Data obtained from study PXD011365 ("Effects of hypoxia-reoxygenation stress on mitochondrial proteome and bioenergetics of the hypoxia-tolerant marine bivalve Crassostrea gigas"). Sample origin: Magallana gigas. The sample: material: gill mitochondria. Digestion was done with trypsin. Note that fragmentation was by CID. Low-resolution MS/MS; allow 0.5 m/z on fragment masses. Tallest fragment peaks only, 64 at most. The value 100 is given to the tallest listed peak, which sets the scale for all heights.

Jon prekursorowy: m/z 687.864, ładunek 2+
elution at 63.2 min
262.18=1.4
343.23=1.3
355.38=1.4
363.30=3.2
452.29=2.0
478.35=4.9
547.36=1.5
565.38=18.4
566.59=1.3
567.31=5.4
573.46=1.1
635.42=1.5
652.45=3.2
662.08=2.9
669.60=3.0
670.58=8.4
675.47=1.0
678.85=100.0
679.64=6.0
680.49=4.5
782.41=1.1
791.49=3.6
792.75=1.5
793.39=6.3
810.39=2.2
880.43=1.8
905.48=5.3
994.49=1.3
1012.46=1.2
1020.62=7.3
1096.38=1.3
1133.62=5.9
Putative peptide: QLIDNILSDTSR (very high)
PTMs: none | Explained intensity: 78% | Backbone bonds with an ion: 8 of 11 | Observed mass: 1373.713 Da | Order taken from the database: Q1-L2, S11-R12
Annotated peaks: 262.18 y2 | 363.30 y3 | 452.29 b4-H2O | 478.35 y4 | 565.38 y5 | 567.31 b5-NH3 | 678.85 precursor-H2O(2+) | 791.49 y7 | 793.39 b7-NH3 | 905.48 y8 | 1020.62 y9 | 1133.62 y10